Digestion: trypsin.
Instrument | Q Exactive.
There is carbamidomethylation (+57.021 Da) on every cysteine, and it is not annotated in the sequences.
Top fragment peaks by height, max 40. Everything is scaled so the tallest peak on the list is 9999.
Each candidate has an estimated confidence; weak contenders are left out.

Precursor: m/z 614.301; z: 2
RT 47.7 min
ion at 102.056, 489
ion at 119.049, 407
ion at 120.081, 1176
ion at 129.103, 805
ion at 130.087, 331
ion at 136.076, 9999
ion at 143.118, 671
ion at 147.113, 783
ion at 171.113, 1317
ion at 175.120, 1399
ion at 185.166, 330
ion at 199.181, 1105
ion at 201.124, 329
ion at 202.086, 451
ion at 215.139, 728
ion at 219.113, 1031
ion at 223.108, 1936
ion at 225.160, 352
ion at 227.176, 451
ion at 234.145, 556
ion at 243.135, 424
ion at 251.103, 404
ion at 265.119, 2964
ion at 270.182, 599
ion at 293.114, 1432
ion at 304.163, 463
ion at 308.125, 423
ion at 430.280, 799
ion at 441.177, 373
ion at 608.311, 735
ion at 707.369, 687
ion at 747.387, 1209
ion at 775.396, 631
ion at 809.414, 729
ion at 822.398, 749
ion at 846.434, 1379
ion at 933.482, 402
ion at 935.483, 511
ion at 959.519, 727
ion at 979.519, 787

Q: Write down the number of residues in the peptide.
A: Residue count: 10.

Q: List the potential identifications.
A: YEIDVCTLSK [secure]

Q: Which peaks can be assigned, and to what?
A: 136.076 Imm-Y, 265.119 a(2), 293.114 b(2), 129.103 y(1)-H2O, 147.113 y(1), 822.398 y(7), 608.311 y(5), 215.139 TL internal, 707.369 y(6), 234.145 y(2), 935.483 y(8), 102.056 Imm-E, 243.135 EI internal, 130.087 y(1)-NH3, 201.124 LS internal
Likely co-fragmented peptide: VAVIAAAISEER (2+, m/z 614.85): 171.113 b(2), 175.120 y(1), 270.182 b(3), 304.163 y(2), 775.396 y(7), 846.434 y(8), 959.519 y(9)